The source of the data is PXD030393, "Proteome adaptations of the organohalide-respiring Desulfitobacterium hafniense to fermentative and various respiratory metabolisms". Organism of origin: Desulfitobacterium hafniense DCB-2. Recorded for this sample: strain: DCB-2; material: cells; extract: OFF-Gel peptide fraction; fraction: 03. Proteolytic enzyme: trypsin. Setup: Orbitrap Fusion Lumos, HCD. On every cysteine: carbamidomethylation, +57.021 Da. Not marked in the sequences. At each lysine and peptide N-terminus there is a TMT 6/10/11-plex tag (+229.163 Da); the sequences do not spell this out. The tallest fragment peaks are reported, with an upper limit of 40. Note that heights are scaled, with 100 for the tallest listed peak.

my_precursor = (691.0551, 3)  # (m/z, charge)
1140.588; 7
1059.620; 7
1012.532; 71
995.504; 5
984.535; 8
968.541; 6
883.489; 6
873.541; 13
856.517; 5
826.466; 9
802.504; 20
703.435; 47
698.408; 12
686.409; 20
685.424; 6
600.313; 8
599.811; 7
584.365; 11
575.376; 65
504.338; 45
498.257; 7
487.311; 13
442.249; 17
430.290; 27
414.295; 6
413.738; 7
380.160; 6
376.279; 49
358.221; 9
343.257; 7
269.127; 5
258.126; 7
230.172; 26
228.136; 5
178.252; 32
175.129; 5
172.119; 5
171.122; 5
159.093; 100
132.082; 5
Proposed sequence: LAP[+15.9949]GNQGEWAVQAQK 65%
Observed mass: 2070.143 Da
Fragment ions: 376.279 -> y1, 504.338 -> y2, 575.376 -> y3, 703.435 -> y4, 802.504 -> y5, 873.541 -> y6, 1059.620 -> y7, 343.257 -> b1, 414.295 -> b2, 584.365 -> b4, 698.408 -> b5, 826.466 -> b6, 883.489 -> b7, 1012.532 -> b8, 487.311 -> y2-NH3, 685.424 -> y4-H2O, 686.409 -> y4-NH3, 856.517 -> y6-NH3, 995.504 -> b8-NH3, 984.535 -> a8, 228.136 -> int. VQ, 258.126 -> int. WA, 159.093 -> immonium W, 230.172 -> cleaved tag